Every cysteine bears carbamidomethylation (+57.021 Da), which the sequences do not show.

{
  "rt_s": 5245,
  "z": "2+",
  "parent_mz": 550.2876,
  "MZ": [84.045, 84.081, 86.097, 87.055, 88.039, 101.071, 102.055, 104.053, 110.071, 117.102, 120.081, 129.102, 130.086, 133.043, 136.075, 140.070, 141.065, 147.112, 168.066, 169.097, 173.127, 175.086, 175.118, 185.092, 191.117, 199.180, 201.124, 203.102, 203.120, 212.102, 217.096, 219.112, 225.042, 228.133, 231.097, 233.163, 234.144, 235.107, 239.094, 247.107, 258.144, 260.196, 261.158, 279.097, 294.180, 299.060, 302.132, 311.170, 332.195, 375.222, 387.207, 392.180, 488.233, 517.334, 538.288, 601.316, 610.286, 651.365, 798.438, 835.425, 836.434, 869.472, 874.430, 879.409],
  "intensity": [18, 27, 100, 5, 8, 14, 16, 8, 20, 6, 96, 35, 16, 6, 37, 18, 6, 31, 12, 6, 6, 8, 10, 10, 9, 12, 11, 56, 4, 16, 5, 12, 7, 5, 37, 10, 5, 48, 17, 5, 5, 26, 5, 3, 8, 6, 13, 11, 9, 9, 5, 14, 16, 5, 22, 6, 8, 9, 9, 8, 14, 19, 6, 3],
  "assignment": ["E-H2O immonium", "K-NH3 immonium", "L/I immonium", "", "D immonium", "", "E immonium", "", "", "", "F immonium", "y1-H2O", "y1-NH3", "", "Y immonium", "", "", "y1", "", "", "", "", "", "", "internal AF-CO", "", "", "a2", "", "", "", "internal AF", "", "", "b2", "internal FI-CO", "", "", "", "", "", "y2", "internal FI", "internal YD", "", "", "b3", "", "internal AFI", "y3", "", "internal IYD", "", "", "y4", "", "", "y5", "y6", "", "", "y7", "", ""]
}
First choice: TEAFIYDLK
Certainty: 0.99
Modified residues: none | Formula: C52H78N10O16 | Precursor mass error: +0.8 ppm | Explained intensity: 64% | Bond coverage: 7 of 8 | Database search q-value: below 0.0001 | From protein: CDH23 (MEDL_32299, A0A8S3SKB3) | Order taken from the database: T1-E2

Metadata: Material from Mytilus edulis was analysed. Sample details: material: digestive gland mitochondria; extract: phosphoprotein enrichment; treatment: normoxic control. Digested with trypsin. Instrument: Q Exactive.